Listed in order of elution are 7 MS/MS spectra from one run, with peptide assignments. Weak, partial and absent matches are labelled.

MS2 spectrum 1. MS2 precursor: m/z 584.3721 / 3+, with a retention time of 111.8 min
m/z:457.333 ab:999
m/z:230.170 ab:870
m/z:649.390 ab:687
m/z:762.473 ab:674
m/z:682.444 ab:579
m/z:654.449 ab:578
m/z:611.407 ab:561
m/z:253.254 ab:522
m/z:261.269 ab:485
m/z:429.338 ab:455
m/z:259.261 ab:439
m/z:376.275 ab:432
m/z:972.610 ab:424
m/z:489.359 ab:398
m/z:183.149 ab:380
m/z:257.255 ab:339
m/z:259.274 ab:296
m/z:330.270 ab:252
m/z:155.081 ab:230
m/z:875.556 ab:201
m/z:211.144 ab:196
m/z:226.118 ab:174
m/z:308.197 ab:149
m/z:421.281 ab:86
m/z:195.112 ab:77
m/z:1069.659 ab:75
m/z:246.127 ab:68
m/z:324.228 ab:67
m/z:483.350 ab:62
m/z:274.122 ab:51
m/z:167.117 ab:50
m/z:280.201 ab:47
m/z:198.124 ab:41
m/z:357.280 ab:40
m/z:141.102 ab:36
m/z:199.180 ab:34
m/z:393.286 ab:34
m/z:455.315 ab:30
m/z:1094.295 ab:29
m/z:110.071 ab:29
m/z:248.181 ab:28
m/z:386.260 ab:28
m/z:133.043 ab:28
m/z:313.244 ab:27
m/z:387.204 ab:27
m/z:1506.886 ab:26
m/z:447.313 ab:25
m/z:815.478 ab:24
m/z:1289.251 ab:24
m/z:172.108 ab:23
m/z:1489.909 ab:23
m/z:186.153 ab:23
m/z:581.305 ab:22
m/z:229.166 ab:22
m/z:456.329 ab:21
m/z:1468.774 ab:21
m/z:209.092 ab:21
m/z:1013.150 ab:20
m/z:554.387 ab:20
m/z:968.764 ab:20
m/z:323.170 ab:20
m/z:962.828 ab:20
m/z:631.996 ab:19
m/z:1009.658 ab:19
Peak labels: 133.04 Imm-C(cam), 155.08 internal-PG, 167.12 internal-PP-CO, 183.15 internal-PI-CO, 195.11 internal-PP, 211.14 internal-PI, 226.12 internal-PGA, 230.17 intact tag, 246.13 internal-LC[+57.0215]-CO, 274.12 internal-LC[+57.0215], 308.20 internal-PPI, 323.17 internal-PGAP, 324.23 internal-PIL, 330.27 a1, 376.28 y1, 387.20 internal-ILC[+57.0215], 421.28 internal-PPIL, 429.34 a2, 457.33 b2, 489.36 y2, 554.39 b3, 611.41 b4, 649.39 y3, 654.45 a5, 682.44 b5, 762.47 y4, 875.56 y5, 972.61 y6, 1069.66 y7
Top hit: K[+229.1629]VPGAPPILC[+57.0215]LK[+229.1629], probability 90%; or [+229.1629]-KVPGAPPILC[+57.0215]LK[+229.1629], probability 5%
These differ only in where the modification sits.
Bonds covered: 10 of 11
Residues the ladder does not order: K1-V2

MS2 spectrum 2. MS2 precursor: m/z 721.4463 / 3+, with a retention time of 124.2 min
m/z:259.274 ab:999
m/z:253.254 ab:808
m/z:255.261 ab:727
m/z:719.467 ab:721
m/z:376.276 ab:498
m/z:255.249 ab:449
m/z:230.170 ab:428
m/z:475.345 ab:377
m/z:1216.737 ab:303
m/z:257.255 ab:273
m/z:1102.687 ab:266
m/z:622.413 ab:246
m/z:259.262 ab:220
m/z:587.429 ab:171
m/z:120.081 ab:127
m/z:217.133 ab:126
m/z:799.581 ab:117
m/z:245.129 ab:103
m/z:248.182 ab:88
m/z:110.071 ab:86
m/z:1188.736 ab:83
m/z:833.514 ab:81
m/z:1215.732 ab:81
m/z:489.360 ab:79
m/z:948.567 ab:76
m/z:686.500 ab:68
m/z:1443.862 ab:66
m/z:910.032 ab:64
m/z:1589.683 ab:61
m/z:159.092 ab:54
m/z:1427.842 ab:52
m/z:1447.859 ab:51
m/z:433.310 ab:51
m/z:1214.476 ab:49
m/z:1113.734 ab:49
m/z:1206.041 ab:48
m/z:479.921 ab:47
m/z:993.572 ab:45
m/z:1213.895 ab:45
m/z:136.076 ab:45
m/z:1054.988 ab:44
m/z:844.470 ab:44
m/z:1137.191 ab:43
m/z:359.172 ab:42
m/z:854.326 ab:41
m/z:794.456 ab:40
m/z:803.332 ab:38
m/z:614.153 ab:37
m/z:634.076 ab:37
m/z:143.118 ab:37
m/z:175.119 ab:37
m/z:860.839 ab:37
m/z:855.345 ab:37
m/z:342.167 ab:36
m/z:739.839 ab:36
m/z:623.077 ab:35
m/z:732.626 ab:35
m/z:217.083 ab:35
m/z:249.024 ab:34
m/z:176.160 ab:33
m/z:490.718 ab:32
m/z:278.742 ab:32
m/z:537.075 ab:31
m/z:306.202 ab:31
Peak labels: 120.08 Imm-F, 230.17 intact tag, 359.17 internal-NPF, 376.28 y1, 475.35 y2, 587.43 b1, 622.41 y3, 686.50 b2, 719.47 y4, 799.58 b3, 833.51 y5, 1102.69 b6, 1188.74 a7, 1216.74 b7, 1443.86 b9
Top hit: [+229.1629]-K[+229.1629]VLSTDNINPFVK[+229.1629], probability 99%
Bonds covered: 10 of 12
Peptide ends: one end was not made by the enzyme
Residues the ladder does not order: S4-D6

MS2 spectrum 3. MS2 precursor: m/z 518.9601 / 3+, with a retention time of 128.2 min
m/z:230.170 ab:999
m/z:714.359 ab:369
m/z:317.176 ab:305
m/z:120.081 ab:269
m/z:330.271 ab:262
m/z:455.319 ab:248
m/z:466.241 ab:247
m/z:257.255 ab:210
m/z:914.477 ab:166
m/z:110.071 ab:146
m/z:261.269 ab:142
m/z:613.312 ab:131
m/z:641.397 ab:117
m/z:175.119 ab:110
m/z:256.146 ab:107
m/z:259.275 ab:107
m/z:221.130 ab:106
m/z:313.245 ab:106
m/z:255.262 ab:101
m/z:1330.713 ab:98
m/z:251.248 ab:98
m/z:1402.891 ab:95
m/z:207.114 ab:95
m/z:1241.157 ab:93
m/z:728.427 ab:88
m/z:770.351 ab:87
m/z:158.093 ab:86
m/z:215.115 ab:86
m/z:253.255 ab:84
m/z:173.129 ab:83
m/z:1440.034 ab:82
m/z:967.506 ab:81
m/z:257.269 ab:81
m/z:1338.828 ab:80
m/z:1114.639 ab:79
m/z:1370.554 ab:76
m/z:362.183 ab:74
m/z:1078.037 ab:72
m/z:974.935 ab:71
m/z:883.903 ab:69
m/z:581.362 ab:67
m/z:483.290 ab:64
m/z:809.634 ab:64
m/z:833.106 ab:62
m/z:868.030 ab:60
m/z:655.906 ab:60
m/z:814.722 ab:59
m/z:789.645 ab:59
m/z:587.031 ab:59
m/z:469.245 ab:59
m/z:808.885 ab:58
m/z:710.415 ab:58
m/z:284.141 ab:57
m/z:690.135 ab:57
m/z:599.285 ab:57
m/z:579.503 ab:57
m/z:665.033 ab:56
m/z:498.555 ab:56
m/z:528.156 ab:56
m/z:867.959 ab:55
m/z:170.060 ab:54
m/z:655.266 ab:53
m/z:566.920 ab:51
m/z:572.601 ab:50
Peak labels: 120.08 Imm-F, 158.09 y1-NH3, 175.12 y1, 215.12 y2-NH3, 230.17 intact tag, 330.27 a1, 362.18 y3-NH3, 455.32 b2, 466.24 y4, 613.31 y5, 641.40 b3, 710.42 b4-H2O, 714.36 y6, 728.43 b4, 914.48 y8
Top hit: K[+229.1629]PWSLTFSFGR, probability 95%
Bonds covered: 7 of 10
Residues the ladder does not order: K1-P2, S8-G10

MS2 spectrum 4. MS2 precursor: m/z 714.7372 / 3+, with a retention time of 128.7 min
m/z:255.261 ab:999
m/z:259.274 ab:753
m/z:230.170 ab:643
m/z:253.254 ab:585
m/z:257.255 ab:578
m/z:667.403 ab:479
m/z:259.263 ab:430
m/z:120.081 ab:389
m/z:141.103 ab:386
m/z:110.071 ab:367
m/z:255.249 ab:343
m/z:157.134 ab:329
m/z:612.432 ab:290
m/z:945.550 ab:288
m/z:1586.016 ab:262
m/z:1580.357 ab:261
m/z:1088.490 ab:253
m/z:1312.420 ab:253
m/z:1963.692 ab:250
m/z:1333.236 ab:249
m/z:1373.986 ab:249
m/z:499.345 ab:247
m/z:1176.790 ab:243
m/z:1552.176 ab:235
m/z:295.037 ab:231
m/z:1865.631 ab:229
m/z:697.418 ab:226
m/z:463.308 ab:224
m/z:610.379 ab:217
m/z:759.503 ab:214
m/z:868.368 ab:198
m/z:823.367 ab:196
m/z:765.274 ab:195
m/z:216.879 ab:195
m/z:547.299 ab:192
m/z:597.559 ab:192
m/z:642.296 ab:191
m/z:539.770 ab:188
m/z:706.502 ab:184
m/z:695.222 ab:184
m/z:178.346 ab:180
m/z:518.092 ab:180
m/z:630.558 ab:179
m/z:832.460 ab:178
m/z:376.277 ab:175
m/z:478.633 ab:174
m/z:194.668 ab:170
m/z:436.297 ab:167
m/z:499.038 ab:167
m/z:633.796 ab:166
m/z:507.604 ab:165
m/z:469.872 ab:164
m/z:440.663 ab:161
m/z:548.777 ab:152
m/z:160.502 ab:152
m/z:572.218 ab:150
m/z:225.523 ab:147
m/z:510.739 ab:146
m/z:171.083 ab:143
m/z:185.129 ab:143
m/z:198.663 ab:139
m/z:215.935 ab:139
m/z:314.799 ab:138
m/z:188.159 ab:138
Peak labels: 110.07 Imm-H, 120.08 Imm-F, 157.13 a2, 185.13 b2, 230.17 intact tag, 376.28 y1, 463.31 y2, 610.38 y3, 667.40 y4, 832.46 b8, 945.55 b9
Top hit: AITPAHLQIVGTC[+57.0215]LGFSK[+229.1629], probability 90%
Bonds covered: 7 of 17
Residues the ladder does not order: A1-I2, T3-Q8, V10-L14

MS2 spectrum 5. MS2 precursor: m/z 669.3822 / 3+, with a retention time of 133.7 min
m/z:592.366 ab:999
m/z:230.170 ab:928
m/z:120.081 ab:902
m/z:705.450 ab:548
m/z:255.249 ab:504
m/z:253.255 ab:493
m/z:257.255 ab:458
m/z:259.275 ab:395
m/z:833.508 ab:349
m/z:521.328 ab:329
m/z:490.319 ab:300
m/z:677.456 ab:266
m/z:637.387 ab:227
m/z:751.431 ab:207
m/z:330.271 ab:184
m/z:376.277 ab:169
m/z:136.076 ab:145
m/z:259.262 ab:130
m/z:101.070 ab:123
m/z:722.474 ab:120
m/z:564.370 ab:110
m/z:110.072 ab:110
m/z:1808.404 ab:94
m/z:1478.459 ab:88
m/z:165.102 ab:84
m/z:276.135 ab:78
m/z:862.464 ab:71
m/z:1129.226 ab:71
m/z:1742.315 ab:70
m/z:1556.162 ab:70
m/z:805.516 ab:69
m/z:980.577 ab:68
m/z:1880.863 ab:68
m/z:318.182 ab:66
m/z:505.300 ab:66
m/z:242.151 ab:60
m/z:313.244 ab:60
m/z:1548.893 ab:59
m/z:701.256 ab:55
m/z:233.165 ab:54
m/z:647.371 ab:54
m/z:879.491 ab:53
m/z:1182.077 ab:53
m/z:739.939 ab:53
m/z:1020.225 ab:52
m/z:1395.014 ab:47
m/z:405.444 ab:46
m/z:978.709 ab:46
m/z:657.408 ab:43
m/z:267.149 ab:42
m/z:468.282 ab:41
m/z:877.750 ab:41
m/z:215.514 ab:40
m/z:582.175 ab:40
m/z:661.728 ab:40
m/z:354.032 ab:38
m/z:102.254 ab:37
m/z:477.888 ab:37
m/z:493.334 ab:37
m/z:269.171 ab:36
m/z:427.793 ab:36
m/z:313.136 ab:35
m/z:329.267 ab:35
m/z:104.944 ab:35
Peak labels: 101.07 Imm-Q, 120.08 Imm-F, 136.08 Imm-Y, 230.17 intact tag, 242.15 internal-LQ, 276.14 internal-QF, 330.27 a1, 376.28 y1, 490.32 y2, 493.33 a2, 521.33 b2, 564.37 a3, 592.37 b3, 637.39 y3, 677.46 a4, 705.45 b4, 751.43 y4, 805.52 a5, 833.51 b5, 862.46 y5-NH3, 879.49 y5, 980.58 b6
Top hit: K[+229.1629]YALQFFQNFNK[+229.1629], probability 98%
Bonds covered: 10 of 11
Residues the ladder does not order: K1-Y2

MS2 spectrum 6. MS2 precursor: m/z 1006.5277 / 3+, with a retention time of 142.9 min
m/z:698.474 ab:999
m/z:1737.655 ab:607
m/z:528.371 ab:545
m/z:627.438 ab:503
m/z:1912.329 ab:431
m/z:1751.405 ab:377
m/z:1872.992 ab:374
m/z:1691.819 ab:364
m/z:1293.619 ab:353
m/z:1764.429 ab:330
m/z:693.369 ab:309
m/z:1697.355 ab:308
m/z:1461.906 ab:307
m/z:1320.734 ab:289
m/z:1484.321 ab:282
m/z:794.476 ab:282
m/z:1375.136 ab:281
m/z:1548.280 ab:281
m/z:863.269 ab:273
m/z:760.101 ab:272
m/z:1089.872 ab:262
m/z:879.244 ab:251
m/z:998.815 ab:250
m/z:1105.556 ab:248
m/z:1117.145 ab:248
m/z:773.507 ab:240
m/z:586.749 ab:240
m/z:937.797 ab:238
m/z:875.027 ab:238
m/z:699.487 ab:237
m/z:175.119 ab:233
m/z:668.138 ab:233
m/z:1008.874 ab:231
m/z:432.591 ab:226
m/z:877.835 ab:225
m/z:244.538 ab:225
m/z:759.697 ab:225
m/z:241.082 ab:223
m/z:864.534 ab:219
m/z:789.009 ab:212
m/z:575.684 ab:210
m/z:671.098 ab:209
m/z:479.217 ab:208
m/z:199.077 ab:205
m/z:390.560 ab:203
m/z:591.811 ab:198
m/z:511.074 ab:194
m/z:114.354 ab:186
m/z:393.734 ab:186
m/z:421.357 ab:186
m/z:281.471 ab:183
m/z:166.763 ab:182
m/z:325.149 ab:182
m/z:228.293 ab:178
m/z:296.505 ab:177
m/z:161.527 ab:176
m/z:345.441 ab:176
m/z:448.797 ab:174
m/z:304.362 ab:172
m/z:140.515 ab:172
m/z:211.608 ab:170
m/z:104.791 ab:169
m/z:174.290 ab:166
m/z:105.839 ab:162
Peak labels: 175.12 y1, 528.37 b3, 627.44 b4, 693.37 y6, 698.47 b5, 1293.62 y11
Top hit: AK[+229.1629]VVAPSGTEEEAIIQEIDDGQYAVR, probability 60%

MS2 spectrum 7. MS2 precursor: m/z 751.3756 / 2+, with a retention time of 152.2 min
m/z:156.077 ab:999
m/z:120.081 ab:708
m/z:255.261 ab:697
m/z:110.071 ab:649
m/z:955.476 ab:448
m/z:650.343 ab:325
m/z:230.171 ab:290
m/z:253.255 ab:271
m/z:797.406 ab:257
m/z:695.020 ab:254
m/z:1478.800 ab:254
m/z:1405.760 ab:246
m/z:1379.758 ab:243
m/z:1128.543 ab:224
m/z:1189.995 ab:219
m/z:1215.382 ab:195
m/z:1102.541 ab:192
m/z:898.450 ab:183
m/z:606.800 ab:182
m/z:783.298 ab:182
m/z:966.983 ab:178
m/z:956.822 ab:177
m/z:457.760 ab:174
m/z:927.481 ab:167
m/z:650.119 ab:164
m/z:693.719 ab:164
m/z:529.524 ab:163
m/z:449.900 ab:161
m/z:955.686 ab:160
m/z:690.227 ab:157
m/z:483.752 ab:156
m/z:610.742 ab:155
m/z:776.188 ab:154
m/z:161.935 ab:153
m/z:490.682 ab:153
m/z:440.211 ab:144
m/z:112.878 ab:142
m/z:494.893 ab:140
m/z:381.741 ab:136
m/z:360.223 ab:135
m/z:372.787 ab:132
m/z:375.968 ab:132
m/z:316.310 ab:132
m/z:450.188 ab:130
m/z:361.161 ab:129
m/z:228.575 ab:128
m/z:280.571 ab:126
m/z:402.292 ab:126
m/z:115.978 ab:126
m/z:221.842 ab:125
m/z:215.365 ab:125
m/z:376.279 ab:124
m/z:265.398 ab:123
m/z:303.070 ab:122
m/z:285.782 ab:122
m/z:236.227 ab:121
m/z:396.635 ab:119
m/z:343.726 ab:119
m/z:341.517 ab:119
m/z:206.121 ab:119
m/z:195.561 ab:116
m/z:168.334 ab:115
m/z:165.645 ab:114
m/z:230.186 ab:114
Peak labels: 110.07 Imm-H, 120.08 Imm-F, 156.08 y1, 230.17 intact tag, 650.34 b4, 797.41 b5, 898.45 b6, 927.48 a7, 955.48 b7, 1102.54 b8
Top hit: [+229.1629]-TMSTFTGFMLH, probability 99%
Bonds covered: 6 of 10
Peptide ends: one end was not made by the enzyme
Residues the ladder does not order: T1-T4, M9-L10

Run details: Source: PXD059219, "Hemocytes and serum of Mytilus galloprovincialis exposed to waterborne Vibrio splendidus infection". Taxon: Mytilus galloprovincialis. Conditions of this sample: run type: fraction series; material: hemocytes; tmt mix: 5 control and 5 Vibrio splendidus infected pools; fraction: high pH fraction 8. Protein digestion was performed with trypsin. MS used: LTQ Orbitrap Elite.